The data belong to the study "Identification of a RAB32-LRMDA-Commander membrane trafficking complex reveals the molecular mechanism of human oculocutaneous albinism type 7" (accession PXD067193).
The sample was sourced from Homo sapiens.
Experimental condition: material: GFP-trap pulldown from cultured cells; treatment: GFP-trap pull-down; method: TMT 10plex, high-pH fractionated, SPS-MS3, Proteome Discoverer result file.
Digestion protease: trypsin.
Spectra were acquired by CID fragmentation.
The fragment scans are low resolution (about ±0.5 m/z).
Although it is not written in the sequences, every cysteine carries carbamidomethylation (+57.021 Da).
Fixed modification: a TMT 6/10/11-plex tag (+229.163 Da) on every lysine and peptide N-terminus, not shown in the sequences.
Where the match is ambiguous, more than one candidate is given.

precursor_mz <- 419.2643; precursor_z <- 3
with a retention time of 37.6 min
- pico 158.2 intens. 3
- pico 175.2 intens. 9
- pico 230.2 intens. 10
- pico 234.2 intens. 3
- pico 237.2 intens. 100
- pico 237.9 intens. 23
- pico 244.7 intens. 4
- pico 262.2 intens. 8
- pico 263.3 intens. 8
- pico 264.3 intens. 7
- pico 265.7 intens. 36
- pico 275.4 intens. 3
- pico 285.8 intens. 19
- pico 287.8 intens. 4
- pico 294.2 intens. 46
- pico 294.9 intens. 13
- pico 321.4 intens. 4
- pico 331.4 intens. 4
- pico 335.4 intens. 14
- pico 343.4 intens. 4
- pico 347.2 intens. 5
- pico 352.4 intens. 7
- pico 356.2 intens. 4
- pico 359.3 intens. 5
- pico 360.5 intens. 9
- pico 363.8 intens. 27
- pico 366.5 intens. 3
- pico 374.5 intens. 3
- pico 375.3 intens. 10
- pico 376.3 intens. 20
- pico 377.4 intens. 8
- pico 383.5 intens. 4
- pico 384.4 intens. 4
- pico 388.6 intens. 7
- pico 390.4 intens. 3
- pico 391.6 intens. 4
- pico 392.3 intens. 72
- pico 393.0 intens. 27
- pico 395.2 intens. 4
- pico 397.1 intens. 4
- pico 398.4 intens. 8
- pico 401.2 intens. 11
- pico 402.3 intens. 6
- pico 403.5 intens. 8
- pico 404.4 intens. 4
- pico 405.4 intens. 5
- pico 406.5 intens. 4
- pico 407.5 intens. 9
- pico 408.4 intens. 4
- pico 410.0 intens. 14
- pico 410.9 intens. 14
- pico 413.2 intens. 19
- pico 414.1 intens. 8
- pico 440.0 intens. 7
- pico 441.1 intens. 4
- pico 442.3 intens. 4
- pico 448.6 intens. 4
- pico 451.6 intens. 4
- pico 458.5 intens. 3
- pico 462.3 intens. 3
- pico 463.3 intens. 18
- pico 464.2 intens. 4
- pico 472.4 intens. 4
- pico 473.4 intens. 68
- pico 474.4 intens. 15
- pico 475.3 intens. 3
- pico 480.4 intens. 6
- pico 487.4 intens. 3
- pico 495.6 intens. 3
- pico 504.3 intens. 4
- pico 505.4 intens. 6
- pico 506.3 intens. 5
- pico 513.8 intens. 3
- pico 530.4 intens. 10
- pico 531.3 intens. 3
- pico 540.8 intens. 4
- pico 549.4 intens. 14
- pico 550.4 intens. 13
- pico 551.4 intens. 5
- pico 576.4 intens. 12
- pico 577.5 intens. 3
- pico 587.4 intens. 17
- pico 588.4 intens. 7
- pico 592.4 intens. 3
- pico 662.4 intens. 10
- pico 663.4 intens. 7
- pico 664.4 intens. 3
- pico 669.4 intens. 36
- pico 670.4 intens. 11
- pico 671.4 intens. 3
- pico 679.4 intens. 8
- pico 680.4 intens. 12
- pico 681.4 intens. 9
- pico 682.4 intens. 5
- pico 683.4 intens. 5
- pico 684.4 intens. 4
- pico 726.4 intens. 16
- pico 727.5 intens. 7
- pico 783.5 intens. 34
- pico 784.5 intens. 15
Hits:
- ATAPVGGPK [99%]
Formula: C51[13C]8H100N12[15N]2O15
Precursor mass error: +0.7 ppm
Bond coverage: 4 of 8
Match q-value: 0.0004
Taxon: Homo sapiens
Order not fixed by the main ion series: A1-V5
Annotated peaks: 237.2 -> y2++ or b3++, 392.3 -> y6++ or b7++, 473.4 -> y2+, 294.2 -> y4++, 265.7 -> y3++, 669.4 -> b5+, 783.5 -> y6+ or b7+, 363.8 -> b6++, 376.3 -> y1+, 587.4 -> y4+, 726.4 -> b6+, 474.4 -> y2+ isotope, 335.4 -> b5++, 670.4 -> b5+ isotope, 530.4 -> y3+, 727.5 -> b6+ isotope, 588.4 -> y4+ isotope, 531.3 -> y3+ isotope